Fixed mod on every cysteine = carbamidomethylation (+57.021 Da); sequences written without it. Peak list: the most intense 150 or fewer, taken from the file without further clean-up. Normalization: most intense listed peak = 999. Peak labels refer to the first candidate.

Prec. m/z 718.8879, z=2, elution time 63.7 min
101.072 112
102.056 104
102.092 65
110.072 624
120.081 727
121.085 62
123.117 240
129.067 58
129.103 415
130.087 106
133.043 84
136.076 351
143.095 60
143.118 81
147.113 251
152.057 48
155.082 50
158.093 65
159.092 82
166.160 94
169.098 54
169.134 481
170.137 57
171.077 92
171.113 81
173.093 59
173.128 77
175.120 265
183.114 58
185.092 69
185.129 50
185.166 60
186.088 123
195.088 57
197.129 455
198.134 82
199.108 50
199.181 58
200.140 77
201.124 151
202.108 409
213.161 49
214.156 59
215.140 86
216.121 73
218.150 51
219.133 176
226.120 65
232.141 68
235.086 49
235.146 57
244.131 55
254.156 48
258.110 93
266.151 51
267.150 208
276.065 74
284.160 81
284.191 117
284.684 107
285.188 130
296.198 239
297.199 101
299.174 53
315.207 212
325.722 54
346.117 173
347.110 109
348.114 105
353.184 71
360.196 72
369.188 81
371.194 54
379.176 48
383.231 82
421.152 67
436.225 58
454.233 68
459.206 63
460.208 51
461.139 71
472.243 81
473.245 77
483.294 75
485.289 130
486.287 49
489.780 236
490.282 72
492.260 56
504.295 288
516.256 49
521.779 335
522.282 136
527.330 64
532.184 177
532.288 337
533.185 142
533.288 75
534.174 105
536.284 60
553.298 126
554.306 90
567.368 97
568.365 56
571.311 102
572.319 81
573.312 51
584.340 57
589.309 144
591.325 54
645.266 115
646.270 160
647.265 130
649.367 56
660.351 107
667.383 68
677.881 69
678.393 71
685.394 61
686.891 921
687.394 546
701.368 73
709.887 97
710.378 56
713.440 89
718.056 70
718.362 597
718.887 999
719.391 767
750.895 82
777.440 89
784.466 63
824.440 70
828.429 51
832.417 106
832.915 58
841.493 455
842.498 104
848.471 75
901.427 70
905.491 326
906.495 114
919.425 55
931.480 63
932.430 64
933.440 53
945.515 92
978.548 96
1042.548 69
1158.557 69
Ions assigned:
m/z 175.120: y1
m/z 232.141: y2
m/z 379.176: y3
m/z 492.260: y4
m/z 591.325: y5
m/z 777.440: y7
m/z 848.471: y8
m/z 905.491: y9
m/z 1042.548: y10
m/z 521.779: y10^2+
m/z 532.288: b5
m/z 589.309: b6
m/z 660.351: b7
m/z 945.515: b10
m/z 158.093: y1-NH3
m/z 527.330: y5-CH4SO
m/z 784.466: y8-CH4SO
m/z 841.493: y9-CH4SO
m/z 978.548: y10-CH4SO
m/z 489.780: y10-CH4SO^2+
m/z 571.311: b6-H2O
m/z 828.429: b9-H2O
m/z 197.129: a2
m/z 254.156: a3
m/z 504.295: a5
m/z 686.891: precursor-CH4SO^2+
m/z 709.887: precursor-H2O^2+
m/z 710.378: precursor-NH3^2+
m/z 718.887: precursor^2+
m/z 360.196: internal VIM[+15.9949]
m/z 101.072: imm. Q
m/z 110.072: imm. H
m/z 198.134: a2 13C
m/z 490.282: y10-CH4SO^2+ 13C
m/z 522.282: y10^2+ 13C
m/z 533.288: b5 13C
m/z 687.394: precursor-CH4SO^2+ 13C
m/z 719.391: precursor^2+ 13C
m/z 842.498: y9-CH4SO 13C
m/z 906.495: y9 13C
Top candidate: [-17.0265]-QLGLHGASVVIM[+15.9949]GR
P(correct): 99%
Mods: cyclisation to pyroglutamate on the N-terminus and oxidation on M12 | Theoretical neutral mass: 1435.7606 Da | Explained intensity: 42% | Cleavages seen: 9 of 13 | Source protein: 2,4-dienoyl-CoA reductase [(3E)-enoyl-CoA-producing] (DECR, D8LGG4) | Position in protein: 36-49 | Taxon: Ectocarpus siliculosus | Order taken from the database: Q1-L4, S8-V9

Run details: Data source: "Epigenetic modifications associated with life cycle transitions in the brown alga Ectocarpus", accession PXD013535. organism=Ectocarpus siliculosus. Proteins were digested with trypsin. Spectra from Q Exactive HF-X, fragmentation method HCD.